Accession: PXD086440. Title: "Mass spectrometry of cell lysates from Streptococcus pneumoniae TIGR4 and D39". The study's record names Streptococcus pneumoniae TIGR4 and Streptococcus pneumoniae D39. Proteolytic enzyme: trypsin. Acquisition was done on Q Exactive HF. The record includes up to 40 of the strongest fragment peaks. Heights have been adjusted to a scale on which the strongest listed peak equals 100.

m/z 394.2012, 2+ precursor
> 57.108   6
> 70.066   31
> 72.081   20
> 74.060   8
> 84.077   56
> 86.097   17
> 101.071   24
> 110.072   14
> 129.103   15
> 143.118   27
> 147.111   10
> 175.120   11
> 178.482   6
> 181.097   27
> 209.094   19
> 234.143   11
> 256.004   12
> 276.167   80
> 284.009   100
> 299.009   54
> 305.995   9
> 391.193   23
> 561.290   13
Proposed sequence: EPAVDTR [fairly high, 95%]
PTMs: none
Elemental formula: C32H54N10O13
Calculated mass: 786.3872 Da
Error: +0.8 ppm
Intensity explained: 35%
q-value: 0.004
Species: Streptococcus pneumoniae
Ion assignments: 70.066 immonium P | 72.081 immonium V | 74.060 immonium T | 175.120 y1 | 209.094 b2-H2O | 276.167 y2 | 391.193 y3 | 561.290 y5